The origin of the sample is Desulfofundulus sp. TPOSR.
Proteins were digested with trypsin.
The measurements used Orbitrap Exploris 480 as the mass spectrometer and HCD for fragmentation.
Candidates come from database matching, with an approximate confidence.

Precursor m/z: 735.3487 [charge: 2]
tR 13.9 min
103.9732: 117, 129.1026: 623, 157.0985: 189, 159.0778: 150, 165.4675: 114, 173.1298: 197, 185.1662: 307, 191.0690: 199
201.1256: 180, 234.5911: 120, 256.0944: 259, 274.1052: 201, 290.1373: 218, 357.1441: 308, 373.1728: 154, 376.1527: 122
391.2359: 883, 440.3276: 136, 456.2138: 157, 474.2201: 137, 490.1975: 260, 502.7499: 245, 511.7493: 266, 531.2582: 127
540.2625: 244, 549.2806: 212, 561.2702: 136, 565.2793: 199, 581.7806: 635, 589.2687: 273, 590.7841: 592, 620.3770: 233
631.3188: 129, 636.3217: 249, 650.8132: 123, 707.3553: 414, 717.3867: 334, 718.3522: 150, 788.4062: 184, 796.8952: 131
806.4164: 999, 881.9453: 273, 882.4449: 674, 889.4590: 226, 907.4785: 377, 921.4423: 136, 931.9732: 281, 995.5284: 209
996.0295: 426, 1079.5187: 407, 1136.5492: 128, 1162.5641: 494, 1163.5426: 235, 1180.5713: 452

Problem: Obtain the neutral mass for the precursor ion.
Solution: Computed: 1468.683 Da. Method: (m/z − 1.00728) × 2.

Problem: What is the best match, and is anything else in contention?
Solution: GTPTHAAAVTGDTVGD
Posterior probability: 0.99
Close rivals: none

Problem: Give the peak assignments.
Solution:
- 806.4164: b9+
- 581.7806: b13-H2O++
- 129.1026: internal VG-CO
- 590.7841: b13++
- 1162.5641: b13-H2O+
- 1180.5713: b13+
- 707.3553: b8+
- 1079.5187: b12+
- 907.4785: b10+
- 256.0944: internal TGD-H2O
- 636.3217: b7+
- 540.2625: b12++
- 889.4590: b10-H2O+
- 290.1373: y3+
- 549.2806: internal PTHAAA
- 274.1052: internal TGD
- 565.2793: b6+
- 191.0690: y2+
- 173.1298: internal VT-CO
- 157.0985: internal VG
- 788.4062: b9-H2O+
- 201.1256: internal VT
- 373.1728: y4-H2O+
- 159.0778: b2+
- 631.3188: b14-H2O++
- 531.2582: b12-H2O++

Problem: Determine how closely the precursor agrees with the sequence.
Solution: m/z (calc) = 735.3470; error = +2.3 ppm.

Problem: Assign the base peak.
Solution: At m/z 806.4164: b9+, corresponding to the first 9 residues (GTPTHAAAV), charge 1+.